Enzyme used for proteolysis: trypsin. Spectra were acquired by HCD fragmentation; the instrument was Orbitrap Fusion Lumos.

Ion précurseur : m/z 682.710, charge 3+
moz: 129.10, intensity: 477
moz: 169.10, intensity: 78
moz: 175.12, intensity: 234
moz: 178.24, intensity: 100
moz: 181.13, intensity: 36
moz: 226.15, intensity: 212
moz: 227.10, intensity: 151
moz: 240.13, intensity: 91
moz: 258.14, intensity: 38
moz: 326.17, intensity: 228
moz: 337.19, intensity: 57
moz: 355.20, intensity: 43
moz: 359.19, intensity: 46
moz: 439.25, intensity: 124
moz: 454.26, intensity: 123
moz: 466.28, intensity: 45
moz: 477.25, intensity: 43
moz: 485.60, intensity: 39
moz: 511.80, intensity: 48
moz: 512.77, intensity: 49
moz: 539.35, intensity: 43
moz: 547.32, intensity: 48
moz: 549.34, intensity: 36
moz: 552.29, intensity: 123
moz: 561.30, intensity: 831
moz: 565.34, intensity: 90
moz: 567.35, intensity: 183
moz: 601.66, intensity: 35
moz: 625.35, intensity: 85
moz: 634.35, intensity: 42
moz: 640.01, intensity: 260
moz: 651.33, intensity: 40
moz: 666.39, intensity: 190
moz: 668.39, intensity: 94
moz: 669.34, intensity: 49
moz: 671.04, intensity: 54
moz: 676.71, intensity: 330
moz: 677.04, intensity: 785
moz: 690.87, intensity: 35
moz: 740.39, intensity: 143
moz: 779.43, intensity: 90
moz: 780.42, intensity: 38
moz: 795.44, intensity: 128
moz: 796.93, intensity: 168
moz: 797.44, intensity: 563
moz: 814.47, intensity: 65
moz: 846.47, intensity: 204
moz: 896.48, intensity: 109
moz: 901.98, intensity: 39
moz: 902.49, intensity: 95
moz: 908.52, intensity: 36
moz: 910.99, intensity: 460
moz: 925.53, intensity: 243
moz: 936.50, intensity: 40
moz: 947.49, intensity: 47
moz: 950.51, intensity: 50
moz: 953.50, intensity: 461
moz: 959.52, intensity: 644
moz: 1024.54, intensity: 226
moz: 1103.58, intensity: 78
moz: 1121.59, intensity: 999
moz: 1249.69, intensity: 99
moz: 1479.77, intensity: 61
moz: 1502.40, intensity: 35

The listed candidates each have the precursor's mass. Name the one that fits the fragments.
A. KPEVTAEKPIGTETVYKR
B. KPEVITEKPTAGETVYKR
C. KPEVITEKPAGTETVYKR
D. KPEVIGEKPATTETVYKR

Answer: C
Count of matched b and y ions: 18 for A, 27 for B, 31 for C and 18 for D.

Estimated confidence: firm
Marked peaks: 169.10 is b3-H2O++, 175.12 is y1, 226.15 is b2, 227.10 is internal-PE, 240.13 is internal-EK-H2O, 258.14 is internal-EK, 326.17 is internal-PEV, 337.19 is b3-H2O, 355.20 is b3, 359.19 is internal-TEK, 439.25 is internal-PEVI, 454.26 is b4, 466.28 is y3, 477.25 is y8++, 511.80 is b9++, 512.77 is y9++, 539.35 is a5, 547.32 is b10++, 549.34 is b5-H2O, 552.29 is y10-H2O++, 561.30 is y10++, 565.34 is y4, 567.35 is b5, 625.35 is y11++, 640.01 is y17+++, 666.39 is y5, 668.39 is b6, 669.34 is internal-PEVITE, 676.71 is p-H2O+++, 677.04 is p-NH3+++, 690.87 is b13++, 740.39 is y13++, 779.43 is b7-H2O, 795.44 is y6, 796.93 is y14++, 797.44 is b7, 846.47 is y15++, 896.48 is y7, 901.98 is y16-H2O++, 910.99 is y16++, 925.53 is b8, 936.50 is b17++, 950.51 is y17-H2O++, 953.50 is y8, 959.52 is y17++, 1024.54 is y9, 1103.58 is y10-H2O, 1121.59 is y10, 1249.69 is y11, 1479.77 is y13